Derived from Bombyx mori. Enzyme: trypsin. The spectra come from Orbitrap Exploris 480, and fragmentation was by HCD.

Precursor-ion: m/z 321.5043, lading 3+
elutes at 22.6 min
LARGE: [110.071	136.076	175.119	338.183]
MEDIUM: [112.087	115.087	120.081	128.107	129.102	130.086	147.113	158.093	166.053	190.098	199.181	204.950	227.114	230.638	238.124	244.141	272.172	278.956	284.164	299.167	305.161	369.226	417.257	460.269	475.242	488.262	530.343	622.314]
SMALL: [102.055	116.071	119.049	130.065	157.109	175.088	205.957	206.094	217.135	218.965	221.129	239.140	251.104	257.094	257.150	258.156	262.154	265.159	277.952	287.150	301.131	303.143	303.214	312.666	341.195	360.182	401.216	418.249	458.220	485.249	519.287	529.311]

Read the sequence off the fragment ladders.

The neutral mass of the precursor (m/z 321.5043, 3+) is 961.491 Da.

y-ion ladder, read starting at the C-terminus, from H2O plus a proton (19.018):
y1 175.119: +156.101 = R
y2 338.183: +163.064 = Y
y3 475.242: +137.059 = H
y4 622.314: +147.072 = F
From the last y ion to the intact peptide (MH+): 340.18 = a stretch of undetermined residues

b series (read from the N-terminus; start 1.007, a proton):
b2 244.141: +243.134 = a gap that fits D + K, or R + S (order open)
b3 341.195: +97.054 = P
b4 488.262: +147.067 = F
Last b ion to MH+ minus water: 456.23 = a stretch of undetermined residues

So far the sequence reads {243.134}PFHYR, with masses in place of the unread parts.

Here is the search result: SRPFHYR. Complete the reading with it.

- SR: calculated 243.133, observed 243.134
Total: 961.488 Da calculated, 961.491 Da from the precursor.

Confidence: 0.99
Fragment assignments:
immonium H	110.071
immonium R-NH3	112.087
immonium F	120.081
immonium Y	136.076
y1-H2O	157.109
y1-NH3	158.093
y1	175.119
b2-NH3	227.114
y3++	238.124
b2	244.141
internal-HY	301.131
y4-NH3++	303.143
y2	338.183
b3	341.195
y5++	360.182
y3-NH3	458.220
a4	460.269
y3	475.242
b4	488.262
y4	622.314